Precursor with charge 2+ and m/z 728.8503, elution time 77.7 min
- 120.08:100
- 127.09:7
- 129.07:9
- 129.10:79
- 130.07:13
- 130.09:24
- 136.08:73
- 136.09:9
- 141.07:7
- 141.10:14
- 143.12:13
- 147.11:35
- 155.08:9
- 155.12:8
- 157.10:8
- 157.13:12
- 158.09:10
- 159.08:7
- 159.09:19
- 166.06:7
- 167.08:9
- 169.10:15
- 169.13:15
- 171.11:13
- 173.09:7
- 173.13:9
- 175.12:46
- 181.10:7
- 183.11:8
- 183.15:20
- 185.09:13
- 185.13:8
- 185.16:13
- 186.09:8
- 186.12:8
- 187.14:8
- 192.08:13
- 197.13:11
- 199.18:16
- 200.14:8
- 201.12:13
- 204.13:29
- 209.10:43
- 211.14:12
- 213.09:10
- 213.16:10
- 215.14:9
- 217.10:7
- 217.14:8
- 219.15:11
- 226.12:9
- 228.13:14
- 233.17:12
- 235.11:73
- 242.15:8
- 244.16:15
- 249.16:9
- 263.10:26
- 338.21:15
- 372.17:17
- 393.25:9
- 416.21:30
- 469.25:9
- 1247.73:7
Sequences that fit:
* DFIGTSFTTAPDGK: 90%
Formula: C65H97N15O23 | Precursor mass error: -1.5 ppm | Intensity explained: 37% | Cleavages seen: 4 of 13 | Protein: Carbohydrate ABC transporter substrate-binding protein (E4Q23_15690, A0ABX1U059) | Position in protein: 163-176 | Measured neutral mass: 1455.686 Da | Order not shown by the fragments: D1-F2, I3-A10, P11-D12
Annotated peaks: 120.08 = imm(F), 129.10 = y1-H2O, 235.11 = a2, 147.11 = y1, 416.21 = y4, 204.13 = y2, 263.10 = b2, 130.09 = y1-NH3, 469.25 = y5-H2O, 186.12 = y2-H2O

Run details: Long-term metaproteomics, resolved with metagenomes, was combined with ex situ kinetic tests to study the ecophysiology of a nitrous oxide (N2O)-emitting wastewater treatment plant community across seasons. The aim was to find the environmental and operational triggers of nitrification imbalance that lead to N2O emissions. Runs are activated sludge biomass samples collected over time. Sample details: organism: wastewater treatment plant microbial community; extract: total protein, tryptic peptides. The protein sample was treated with trypsin for digestion. Recorded with HCD fragmentation (instrument: Q Exactive Plus).